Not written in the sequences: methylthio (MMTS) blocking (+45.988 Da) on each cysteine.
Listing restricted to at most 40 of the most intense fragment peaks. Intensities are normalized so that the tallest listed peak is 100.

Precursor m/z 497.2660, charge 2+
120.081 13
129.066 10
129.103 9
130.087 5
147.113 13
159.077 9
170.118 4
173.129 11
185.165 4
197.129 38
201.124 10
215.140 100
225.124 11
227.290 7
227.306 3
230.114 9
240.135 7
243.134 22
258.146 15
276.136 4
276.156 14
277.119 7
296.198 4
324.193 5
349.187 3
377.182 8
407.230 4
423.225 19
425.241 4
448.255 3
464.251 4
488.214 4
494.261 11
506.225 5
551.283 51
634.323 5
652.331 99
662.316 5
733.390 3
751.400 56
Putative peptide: EIVTGAFEK 0.99
PTMs: none
Chemical formula: C45H72N10O15
Monoisotopic mass: 992.5179 Da
Backbone bonds with an ion: 7 of 8
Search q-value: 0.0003
Neutral mass: 992.517 Da
Peaks accounted for: {"imm(F)": 120.081, "int(GA)": 129.066, "y1-H2O": 129.103, "y1-NH3": 130.087, "y1": 147.113, "int(TG)": 159.077, "int(VT-CO)": 173.129, "int(VT)": 201.124, "a2": 215.140, "b2-H2O": 225.124, "int(TGA)": 230.114, "b2": 243.134, "y2-H2O": 258.146, "int(GAF)": 276.136, "y2": 276.156, "int(FE)": 277.119, "b3-H2O": 324.193, "int(TGAF)": 377.182, "y3": 423.225, "b4-H2O": 425.241, "y4": 494.261, "y5": 551.283, "y6-H2O": 634.323, "y6": 652.331, "y7-H2O": 733.390, "y7": 751.400}

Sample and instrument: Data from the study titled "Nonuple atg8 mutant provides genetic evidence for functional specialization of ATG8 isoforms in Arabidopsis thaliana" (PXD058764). The material is from Arabidopsis thaliana. Recorded for this sample: strain: Col-0; material: seedlings, 7-day-old; extract: streptavidin pull-down of biotinylated proteins, on-bead trypsin digest. Proteins were cut into peptides with trypsin. MS instrument: Orbitrap Exploris 480 | fragmentation: HCD.